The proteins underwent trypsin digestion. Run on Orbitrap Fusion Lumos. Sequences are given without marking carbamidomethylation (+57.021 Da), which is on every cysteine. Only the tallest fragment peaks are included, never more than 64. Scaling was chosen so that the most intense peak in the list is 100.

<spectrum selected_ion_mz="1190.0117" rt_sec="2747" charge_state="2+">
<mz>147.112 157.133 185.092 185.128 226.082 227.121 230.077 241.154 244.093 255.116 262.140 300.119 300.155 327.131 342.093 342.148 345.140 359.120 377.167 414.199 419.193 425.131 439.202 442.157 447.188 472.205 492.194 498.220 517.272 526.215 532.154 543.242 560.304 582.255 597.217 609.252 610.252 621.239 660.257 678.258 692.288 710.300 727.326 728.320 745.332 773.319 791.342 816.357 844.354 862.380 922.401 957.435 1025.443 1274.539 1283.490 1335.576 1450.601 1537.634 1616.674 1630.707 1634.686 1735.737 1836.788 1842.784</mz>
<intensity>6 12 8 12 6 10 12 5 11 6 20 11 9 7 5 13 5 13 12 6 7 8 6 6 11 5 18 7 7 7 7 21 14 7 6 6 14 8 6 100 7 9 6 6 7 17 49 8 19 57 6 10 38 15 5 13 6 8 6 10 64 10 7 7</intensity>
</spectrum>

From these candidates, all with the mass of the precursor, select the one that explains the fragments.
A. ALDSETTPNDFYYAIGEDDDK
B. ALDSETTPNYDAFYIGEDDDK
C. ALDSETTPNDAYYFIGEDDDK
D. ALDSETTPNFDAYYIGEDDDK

Final answer: A, ALDSETTPNDFYYAIGEDDDK.

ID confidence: 99%
Assigned peaks: y1 = 147.112; y2 = 262.140; y3 = 377.167; y4 = 492.194; y5 = 621.239; y6 = 678.258; y7 = 791.342; y8 = 862.380; y9 = 1025.443; y11 = 1335.576; y12 = 1450.601; b2 = 185.128; b3 = 300.155; b5-H2O = 498.220; a2 = 157.133; ND internal = 230.077; PND internal = 327.131; TTPN internal = 414.199